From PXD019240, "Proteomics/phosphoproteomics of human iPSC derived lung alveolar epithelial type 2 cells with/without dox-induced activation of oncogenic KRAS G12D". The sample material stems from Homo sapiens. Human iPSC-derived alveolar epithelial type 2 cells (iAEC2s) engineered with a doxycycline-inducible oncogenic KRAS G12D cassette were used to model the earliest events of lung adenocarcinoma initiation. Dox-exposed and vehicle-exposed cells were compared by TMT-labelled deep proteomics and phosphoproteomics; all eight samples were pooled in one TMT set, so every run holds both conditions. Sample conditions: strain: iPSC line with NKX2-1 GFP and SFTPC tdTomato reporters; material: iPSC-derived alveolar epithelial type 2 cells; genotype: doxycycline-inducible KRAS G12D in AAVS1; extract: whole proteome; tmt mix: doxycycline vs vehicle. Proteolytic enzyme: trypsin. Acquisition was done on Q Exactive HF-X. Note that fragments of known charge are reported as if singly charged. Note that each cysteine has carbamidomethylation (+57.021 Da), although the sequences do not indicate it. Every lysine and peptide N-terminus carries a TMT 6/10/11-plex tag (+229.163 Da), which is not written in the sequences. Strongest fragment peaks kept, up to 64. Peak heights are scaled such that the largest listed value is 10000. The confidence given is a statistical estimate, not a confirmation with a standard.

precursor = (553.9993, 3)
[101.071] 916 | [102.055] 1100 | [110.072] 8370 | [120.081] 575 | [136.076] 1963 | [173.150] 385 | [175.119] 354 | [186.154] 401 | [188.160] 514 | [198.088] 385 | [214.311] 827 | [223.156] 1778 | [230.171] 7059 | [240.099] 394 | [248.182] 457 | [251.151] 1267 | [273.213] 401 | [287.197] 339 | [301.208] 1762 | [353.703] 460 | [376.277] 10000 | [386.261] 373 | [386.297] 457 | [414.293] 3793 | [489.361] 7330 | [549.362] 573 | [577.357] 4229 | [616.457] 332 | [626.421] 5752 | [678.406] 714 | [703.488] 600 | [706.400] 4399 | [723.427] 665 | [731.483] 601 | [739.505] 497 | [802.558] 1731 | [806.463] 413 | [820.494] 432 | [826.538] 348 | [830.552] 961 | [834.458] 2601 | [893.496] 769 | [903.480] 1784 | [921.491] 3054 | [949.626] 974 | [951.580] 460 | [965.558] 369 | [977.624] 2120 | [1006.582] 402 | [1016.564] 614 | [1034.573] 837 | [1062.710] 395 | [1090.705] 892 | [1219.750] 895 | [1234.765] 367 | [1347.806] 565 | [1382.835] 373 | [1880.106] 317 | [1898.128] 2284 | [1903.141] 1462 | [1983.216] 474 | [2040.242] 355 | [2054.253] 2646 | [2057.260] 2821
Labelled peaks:
y1+ +K 376.277
y2+ +I 489.361
y3+ +H 626.421
y4+ +L 739.505
y5+ +S 826.538
b1+ +A 301.208
b2+ +L 414.293
b3+ +Y 577.357
b4+ +E 706.400
b5+ +Q 834.458
b6+ +S 921.491
b7+ +L 1034.573
b6-H2O+ 903.480
b7-H2O+ 1016.564
a1+ 273.213
a2+ 386.297
a3+ 549.362
a4+ 678.406
a5+ 806.463
a6+ 893.496
a7+ 1006.582
internal LH-CO 223.156
internal LH 251.151
imm(Q) 101.071
imm(E) 102.055
imm(H) 110.072
imm(Y) 136.076
tag ion 230.171
Best match: ALYEQSLHIK
Estimated confidence: firm
PTMs: only the fixed ones | Formula: C71[13C]8H128N16[15N]2O20 | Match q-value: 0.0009 | Measured neutral mass: 1658.976 Da | Order taken from the database: none